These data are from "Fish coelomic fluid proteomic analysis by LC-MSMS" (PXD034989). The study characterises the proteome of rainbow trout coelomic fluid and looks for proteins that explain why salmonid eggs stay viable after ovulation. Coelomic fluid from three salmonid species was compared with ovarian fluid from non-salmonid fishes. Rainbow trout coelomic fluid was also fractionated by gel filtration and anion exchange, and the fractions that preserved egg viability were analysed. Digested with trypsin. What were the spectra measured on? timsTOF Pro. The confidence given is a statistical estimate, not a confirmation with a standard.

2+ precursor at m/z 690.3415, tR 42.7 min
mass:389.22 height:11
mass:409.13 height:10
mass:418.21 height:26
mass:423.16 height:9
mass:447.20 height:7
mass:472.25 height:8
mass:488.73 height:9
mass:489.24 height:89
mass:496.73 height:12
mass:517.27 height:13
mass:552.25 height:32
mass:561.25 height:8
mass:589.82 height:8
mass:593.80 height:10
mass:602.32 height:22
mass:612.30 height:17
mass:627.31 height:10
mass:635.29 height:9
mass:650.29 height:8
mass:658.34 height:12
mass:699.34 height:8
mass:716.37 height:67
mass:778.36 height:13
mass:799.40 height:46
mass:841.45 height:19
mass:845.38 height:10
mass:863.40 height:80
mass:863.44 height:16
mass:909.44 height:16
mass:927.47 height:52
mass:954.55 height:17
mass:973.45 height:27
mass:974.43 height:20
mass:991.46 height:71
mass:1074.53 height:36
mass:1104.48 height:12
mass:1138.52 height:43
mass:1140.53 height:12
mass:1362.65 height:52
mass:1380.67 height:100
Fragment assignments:
mz,ion
418.21,y3 +NER
489.24,y4 +A
602.32,y5 +I
716.37,y6 +N
863.40,y7 +M(+15.99)
991.46,y8 +Q
1138.52,y9 +F
389.22,b4
517.27,b5 +Q
778.36,b7 +M(+15.99)N
699.34,y6-NH3
799.40,y7-CH4SO
845.38,y7-H2O
927.47,y8-CH4SO
973.45,y8-H2O
974.43,y8-NH3
1074.53,y9-CH4SO
561.25,y9-NH3 2+
658.34,prec-CH4SO 2+
Best candidate: AGIFQM(+15.99)NIANER (firm, 99%)
PTMs: oxidation on M6
Formula: C58H94N18O19S
Theoretical neutral mass: 1378.6663 Da
Share of listed intensity explained: 63%
Order taken from the database: A1-I3, N10-R12